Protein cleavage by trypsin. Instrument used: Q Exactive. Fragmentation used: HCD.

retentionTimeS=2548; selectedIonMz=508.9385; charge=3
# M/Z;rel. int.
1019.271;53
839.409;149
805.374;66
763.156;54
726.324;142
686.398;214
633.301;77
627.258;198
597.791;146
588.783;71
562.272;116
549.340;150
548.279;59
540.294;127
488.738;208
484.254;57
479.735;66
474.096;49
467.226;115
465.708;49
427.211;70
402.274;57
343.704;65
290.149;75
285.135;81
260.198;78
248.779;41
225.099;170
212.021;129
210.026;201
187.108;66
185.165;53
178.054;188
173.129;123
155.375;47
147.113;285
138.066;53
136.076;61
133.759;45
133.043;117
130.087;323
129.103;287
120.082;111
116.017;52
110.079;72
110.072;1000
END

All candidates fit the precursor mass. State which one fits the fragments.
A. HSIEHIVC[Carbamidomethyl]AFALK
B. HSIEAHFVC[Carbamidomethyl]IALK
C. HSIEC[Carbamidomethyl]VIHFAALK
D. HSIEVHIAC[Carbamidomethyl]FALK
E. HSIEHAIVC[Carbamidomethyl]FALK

C. The counts of b and y ions that match are 8 for A, 6 for B, 14 for C, 6 for D and 6 for E.

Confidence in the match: 99%
Explained peaks: {"y1": 147.113, "y2": 260.198, "y4": 402.274, "y5": 549.340, "y6": 686.398, "y6(2+)": 343.704, "b2": 225.099, "b4": 467.226, "b5": 627.258, "b6": 726.324, "b7": 839.409, "b8(2+)": 488.738, "b9(2+)": 562.272, "b10(2+)": 597.791, "y1-H2O": 129.103, "y1-NH3": 130.087, "b8-H2O(2+)": 479.735, "b10-H2O(2+)": 588.783, "int HF": 285.135, "int FAA": 290.149, "int HFAA": 427.211, "immonium H": 110.072, "immonium F": 120.082, "immonium C(cam)": 133.043}